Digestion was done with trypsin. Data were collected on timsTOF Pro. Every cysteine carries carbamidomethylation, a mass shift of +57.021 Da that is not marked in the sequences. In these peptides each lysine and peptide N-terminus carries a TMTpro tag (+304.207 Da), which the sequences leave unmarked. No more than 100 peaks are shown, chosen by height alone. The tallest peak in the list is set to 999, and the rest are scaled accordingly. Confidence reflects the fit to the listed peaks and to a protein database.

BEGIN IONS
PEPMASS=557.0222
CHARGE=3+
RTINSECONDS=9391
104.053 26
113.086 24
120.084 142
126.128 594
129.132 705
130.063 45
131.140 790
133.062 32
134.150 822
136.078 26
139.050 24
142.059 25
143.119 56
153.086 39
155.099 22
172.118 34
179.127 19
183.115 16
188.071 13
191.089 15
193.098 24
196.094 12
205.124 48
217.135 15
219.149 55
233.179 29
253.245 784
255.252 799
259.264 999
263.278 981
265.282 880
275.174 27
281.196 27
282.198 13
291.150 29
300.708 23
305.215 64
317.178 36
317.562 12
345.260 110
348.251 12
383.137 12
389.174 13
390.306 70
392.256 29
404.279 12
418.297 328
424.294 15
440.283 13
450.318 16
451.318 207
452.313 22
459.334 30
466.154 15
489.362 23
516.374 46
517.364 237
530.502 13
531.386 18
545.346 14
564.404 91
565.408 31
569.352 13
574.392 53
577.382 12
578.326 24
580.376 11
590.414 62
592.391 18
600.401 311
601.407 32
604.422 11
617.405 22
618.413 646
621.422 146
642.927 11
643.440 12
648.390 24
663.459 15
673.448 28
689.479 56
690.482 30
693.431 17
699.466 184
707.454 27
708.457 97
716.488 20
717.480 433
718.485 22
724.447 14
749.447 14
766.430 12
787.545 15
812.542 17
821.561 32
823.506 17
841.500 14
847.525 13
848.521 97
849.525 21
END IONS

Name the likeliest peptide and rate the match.
- LVTVMLSGIK: 99%

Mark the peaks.
451.318,y1
564.404,y2
621.422,y3
708.457,y4
418.297,b1
517.364,b2
618.413,b3
717.480,b4
848.521,b5
600.401,b3-H2O
699.466,b4-H2O
390.306,a1
590.414,a3
104.053,imm M
305.215,cleaved tag
126.128,reporter ion
129.132,reporter ion
131.140,reporter ion
134.150,reporter ion
565.408,y2 isotope
601.407,b3-H2O isotope
718.485,b4 isotope
849.525,b5 isotope